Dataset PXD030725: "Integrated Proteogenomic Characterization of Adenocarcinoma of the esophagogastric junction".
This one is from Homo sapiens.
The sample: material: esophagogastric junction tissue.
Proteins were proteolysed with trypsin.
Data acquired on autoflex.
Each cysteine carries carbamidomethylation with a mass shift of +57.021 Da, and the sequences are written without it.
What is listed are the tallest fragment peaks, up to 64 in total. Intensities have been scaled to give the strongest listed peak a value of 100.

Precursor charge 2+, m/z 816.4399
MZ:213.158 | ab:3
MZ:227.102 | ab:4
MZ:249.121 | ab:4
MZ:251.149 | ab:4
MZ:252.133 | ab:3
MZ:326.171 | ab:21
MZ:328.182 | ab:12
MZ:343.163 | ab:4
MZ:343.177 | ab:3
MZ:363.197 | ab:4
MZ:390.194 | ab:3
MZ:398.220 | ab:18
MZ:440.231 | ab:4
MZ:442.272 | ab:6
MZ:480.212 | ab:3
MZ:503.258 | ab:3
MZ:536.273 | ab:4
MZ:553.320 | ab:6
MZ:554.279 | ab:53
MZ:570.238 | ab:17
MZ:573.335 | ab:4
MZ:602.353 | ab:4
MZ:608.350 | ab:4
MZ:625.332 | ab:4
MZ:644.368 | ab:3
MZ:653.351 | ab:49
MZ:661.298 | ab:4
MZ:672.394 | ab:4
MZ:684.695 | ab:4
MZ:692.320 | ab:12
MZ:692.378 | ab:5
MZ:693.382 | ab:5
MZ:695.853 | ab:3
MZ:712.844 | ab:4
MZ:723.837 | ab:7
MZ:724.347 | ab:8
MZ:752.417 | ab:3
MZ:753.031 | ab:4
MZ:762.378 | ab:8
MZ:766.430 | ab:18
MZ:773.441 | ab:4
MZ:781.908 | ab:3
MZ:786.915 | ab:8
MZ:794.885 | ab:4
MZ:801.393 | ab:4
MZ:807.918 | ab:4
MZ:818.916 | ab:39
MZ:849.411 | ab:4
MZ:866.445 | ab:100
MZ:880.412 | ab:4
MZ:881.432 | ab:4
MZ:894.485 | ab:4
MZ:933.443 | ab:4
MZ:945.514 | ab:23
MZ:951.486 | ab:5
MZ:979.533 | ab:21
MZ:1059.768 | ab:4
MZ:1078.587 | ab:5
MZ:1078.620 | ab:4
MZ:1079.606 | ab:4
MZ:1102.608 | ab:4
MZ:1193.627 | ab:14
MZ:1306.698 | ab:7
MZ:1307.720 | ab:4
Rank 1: [+26.0157]-EAVLDVIPTDIHQR
Probability: 90%
Not ruled out: none close
Calculated monoisotopic mass: 1630.8679 Da
Precursor error: -1.6 ppm
Protein: Fructose-1,6-bisphosphatase 1 (FBP1, P09467)
Protein positions: 301-314
Measured neutral mass: 1630.865 Da
Residues whose order the peaks leave open: E1-A2, P8-D10, H12-R14
Matched peaks: {"440.231": "y3", "553.320": "y4", "866.445": "y7", "979.533": "y8", "1078.587": "y9", "1193.627": "y10", "1306.698": "y11", "227.102": "b2", "326.171": "b3", "554.279": "b5", "653.351": "b6", "766.430": "b7", "849.411": "y7-NH3", "536.273": "b5-H2O", "807.918": "precursor-NH3^2", "213.158": "internal-VL", "251.149": "internal-IH"}